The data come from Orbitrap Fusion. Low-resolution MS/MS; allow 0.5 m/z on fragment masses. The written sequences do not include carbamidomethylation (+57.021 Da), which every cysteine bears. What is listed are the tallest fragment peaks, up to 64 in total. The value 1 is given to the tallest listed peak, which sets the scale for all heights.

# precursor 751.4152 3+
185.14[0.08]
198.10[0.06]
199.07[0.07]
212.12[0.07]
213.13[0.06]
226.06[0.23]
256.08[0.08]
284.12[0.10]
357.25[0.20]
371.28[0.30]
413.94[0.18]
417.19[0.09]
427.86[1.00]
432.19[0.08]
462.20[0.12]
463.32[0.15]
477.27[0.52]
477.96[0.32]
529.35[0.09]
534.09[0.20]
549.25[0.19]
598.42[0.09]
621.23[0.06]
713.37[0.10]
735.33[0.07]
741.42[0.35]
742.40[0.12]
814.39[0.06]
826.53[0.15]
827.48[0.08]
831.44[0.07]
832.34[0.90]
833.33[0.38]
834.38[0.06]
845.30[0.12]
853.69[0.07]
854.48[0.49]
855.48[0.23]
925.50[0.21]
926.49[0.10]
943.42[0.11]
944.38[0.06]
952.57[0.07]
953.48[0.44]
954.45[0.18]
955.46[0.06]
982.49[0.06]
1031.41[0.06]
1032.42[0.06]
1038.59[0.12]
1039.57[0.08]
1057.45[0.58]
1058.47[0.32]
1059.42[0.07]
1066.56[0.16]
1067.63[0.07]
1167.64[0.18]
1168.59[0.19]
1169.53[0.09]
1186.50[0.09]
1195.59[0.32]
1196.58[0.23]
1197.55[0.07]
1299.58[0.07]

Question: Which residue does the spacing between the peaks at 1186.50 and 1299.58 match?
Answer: The gap amounts to 113.08; the matching residue is leucine or isoleucine (L/I) at residue mass 113.08.

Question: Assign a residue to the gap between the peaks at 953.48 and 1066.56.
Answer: The distance between the peaks is 113.08, which fits the residue mass of leucine or isoleucine (L/I), 113.08.

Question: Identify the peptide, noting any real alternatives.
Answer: HLR[Label:13C(6)15N(4)]PGGILVLEPQPWSSYGK[Label:13C(6)15N(2)] (high)

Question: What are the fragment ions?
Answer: 427.86 -> b8++; 832.34 -> y7; 1057.45 -> y9; 477.27 -> b9++; 854.48 -> b8; 953.48 -> b9; 833.33 -> y7 isotope; 741.42 -> b7; 1058.47 -> y9 isotope; 1195.59 -> b11; 371.28 -> b7++; 1196.58 -> b11 isotope; 855.48 -> b8 isotope; 925.50 -> a9; 534.09 -> b10++; 549.25 -> y5; 954.45 -> b9 isotope; 1066.56 -> b10; 462.20 -> y4; 742.40 -> b7 isotope; 943.42 -> y8-NH3; 713.37 -> a7; 529.35 -> y9++; 1186.50 -> y10; 417.19 -> b3; 598.42 -> b11++; 212.12 -> y2; 1299.58 -> y11; 735.33 -> y6; 1067.63 -> b10 isotope; 944.38 -> y8-NH3 isotope; 814.39 -> y7-H2O